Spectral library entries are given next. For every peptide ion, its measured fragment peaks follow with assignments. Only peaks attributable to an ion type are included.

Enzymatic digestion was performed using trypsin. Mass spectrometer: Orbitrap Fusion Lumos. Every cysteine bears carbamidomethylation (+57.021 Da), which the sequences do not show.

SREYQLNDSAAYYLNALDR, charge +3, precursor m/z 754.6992
175.118(70) = y1+; 186.086(10) = internal NA;
200.139(13) = internal LN-CO; 207.112(19) = internal AY-CO;
228.134(18) = internal LN; 230.077(10) = internal ND;
235.108(13) = internal AY; 242.149(25) = internal QL;
290.147(11) = y2+; 373.182(11) = b3+;
474.264(13) = y4+; 505.251(13) = y8-H2O++;
536.241(14) = b4+; 571.278(12) = y5-NH3+;
588.309(69) = y5+; 664.304(49) = b5+;
701.393(89) = y6+; 749.390(14) = a6+;
777.388(34) = b6+; 847.428(13) = y7-NH3+;
864.454(100) = y7+; 891.424(14) = b7+;
1006.460(25) = b8+; 1027.517(75) = y8+;
1075.483(18) = b9-H2O+; 1093.490(17) = b9+;
1098.555(48) = y9+; 1164.526(24) = b10+;
1169.591(21) = y10+; 1207.565(36) = a11+;
1235.561(52) = b11+; 1370.630(14) = a12+;
1371.643(15) = y12+; 1398.621(19) = b12+
Estimated confidence: confident

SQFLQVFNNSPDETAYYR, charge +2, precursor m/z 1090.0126
175.119(26) = y1+; 199.071(9) = b2-NH3+;
200.139(7) = internal QV-CO; 216.098(100) = b2+;
228.134(7) = internal QV; 233.164(16) = internal FL-CO;
242.149(19) = internal LQ; 261.160(13) = internal FL;
299.135(6) = internal NSP; 321.157(11) = y2-NH3+;
338.182(12) = y2+; 342.129(6) = internal PDE;
345.156(11) = b3-H2O+; 346.137(10) = b3-NH3+;
363.166(78) = b3+; 389.219(19) = internal QFL;
448.257(7) = a4+; 458.239(7) = b4-H2O+;
476.248(13) = b4+; 484.220(5) = y3-NH3+;
501.245(16) = y3+; 572.283(15) = y4+;
673.327(17) = y5+; 703.376(8) = b6+;
802.373(53) = y6+; 1014.451(56) = y8+;
1101.483(30) = y9+; 1198.506(9) = y10-NH3+;
1215.526(30) = y10+; 1312.532(8) = y11-NH3+;
1329.571(44) = y11+; 1459.622(18) = y12-NH3+;
1476.638(90) = y12+; 1575.702(37) = y13+;
1686.746(11) = y14-NH3+; 1703.757(20) = y14+
Estimated confidence: confident